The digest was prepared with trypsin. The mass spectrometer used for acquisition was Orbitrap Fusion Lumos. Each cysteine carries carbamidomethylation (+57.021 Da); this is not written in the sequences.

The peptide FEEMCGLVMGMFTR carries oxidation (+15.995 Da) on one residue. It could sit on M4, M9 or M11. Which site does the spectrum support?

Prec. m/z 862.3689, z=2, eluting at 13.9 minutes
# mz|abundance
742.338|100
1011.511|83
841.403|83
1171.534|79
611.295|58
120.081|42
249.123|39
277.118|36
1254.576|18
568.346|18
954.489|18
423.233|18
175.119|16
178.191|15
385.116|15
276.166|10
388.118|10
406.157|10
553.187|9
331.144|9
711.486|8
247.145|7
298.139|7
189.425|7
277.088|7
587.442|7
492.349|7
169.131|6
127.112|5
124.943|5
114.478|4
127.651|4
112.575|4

The modification is on M4: FEEM[Oxidation]CGLVMGMFTR. There is a fit between y6 at 742.338, y7 at 841.403 and y9 at 1011.511 and M4, and none between y6 at 742.338, y7 at 841.403 and y9 at 1011.511 and M9. The site that agrees with y6 at 742.338, y7 at 841.403 and y9 at 1011.511 is M4 and not M11.

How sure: secure, 99%
Annotation:
- imm. F, 120.081
- y1, 175.119
- a2, 249.123
- y2, 276.166
- b2, 277.118
- CGL internal, 331.144
- b3, 406.157
- y3, 423.233
- b4, 553.187
- y5, 611.295
- y6, 742.338
- y7, 841.403
- y8, 954.489
- y9, 1011.511
- y10, 1171.534
- y11-64, 1254.576